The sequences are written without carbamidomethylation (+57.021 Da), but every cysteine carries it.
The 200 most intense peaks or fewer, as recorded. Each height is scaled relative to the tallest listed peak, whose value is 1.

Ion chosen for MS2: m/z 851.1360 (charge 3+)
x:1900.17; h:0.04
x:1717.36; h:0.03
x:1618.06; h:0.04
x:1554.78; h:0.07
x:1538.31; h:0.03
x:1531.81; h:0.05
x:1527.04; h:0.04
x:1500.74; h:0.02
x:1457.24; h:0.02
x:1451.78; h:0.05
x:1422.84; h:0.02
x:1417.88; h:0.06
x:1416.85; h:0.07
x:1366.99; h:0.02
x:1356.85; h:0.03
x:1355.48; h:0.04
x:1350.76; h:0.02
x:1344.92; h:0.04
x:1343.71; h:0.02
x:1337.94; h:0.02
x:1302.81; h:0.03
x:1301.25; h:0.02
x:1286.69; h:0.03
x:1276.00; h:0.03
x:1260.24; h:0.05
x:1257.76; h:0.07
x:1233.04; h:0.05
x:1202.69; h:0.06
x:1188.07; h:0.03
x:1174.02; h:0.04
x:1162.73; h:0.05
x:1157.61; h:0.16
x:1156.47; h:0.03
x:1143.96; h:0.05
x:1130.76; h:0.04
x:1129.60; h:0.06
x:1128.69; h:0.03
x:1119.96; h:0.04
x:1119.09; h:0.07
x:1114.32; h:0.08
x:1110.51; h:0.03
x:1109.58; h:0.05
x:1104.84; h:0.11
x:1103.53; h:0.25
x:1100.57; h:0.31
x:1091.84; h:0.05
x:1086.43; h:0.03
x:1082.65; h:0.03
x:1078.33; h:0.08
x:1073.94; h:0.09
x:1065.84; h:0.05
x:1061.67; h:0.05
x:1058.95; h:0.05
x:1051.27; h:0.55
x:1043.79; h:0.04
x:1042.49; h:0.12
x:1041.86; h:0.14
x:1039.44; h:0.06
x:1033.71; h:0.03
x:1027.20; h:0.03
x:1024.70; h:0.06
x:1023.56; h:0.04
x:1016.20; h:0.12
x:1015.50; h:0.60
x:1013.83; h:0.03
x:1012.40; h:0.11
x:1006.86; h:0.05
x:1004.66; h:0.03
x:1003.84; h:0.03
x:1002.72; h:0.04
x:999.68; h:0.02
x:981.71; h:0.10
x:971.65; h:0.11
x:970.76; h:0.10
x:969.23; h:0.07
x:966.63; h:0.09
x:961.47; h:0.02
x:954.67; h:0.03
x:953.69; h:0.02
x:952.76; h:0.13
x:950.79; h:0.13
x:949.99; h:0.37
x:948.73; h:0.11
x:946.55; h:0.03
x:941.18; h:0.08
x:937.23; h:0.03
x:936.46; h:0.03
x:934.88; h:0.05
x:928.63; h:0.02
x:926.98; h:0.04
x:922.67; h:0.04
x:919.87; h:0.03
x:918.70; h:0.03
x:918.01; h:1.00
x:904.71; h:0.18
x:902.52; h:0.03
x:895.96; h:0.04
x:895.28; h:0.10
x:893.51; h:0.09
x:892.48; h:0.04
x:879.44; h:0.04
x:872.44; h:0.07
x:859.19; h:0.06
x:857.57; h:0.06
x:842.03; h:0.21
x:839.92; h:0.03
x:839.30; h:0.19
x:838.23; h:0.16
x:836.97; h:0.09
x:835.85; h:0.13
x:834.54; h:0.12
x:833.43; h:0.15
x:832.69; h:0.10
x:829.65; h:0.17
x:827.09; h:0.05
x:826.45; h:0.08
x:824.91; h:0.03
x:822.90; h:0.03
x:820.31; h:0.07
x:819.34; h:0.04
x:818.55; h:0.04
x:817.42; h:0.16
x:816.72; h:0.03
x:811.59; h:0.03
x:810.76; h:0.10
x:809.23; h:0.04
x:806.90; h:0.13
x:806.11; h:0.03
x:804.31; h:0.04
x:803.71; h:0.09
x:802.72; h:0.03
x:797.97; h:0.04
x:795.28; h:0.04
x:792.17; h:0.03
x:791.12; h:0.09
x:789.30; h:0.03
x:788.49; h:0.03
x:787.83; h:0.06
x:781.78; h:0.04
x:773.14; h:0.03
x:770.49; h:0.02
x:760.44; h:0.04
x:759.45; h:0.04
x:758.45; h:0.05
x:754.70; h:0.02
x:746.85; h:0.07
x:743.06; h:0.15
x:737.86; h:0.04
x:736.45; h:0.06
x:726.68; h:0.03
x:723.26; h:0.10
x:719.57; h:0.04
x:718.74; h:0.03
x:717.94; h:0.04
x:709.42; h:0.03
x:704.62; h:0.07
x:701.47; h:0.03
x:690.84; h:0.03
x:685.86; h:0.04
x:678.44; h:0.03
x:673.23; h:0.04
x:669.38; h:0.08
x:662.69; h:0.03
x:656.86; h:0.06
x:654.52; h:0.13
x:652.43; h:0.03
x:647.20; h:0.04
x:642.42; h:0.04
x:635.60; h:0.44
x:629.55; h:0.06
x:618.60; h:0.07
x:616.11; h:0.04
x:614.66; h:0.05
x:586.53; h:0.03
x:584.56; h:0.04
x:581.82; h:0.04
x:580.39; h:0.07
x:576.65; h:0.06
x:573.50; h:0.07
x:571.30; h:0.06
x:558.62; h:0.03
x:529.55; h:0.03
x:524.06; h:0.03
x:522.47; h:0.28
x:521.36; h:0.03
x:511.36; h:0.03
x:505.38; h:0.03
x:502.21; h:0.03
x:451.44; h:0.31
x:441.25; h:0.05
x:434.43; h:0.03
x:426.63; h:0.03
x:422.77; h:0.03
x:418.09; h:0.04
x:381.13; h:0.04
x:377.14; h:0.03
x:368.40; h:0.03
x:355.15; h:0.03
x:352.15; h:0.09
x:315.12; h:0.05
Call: NSITLTNLNPGTEYVVSIIAVNGR[+6.0201]
Probability correct: 0.90
PTMs: a heavy SILAC label on R24; Precursor error: +4.4 ppm; Bond coverage: 12 of 23; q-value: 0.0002; From protein: Fibronectin (Fn1, P11276); Taxon: Mus musculus; Order not fixed by the main ion series: N1-L5, T6-N7, P10-Y14, S17-I18, G23-R24
Peak assignments: y3 (352.15), y4 (451.44), y5 (522.47), b5 (529.55), y6 (635.60), y12-H2O^2+ (654.52), y15^2+ (791.12), a8 (829.65), y8 (835.85), y8 isotope (836.97), y16-H2O^2+ (839.30), b8 (857.57), b17-H2O^2+ (893.51), y17^2+ (904.71), y9 (934.88), b18-H2O^2+ (949.99), y18-H2O^2+ (952.76), b9 (971.65), y19^2+ (1012.40), b19^2+ (1015.50), y10 (1033.71), b20-H2O^2+ (1042.49), b20^2+ (1051.27), b21^2+ (1100.57), b22^2+ (1157.61), b15 (1618.06)

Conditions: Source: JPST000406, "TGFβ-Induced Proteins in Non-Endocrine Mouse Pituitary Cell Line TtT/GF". The sample was sourced from Mus musculus. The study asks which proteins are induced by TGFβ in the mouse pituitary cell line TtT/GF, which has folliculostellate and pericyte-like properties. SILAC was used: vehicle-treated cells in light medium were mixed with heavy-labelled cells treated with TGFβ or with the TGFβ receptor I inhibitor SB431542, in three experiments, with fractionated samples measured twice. Digestion protease: trypsin. The instrument used was LTQ Orbitrap. Low-resolution MS/MS; allow 0.5 m/z on fragment masses.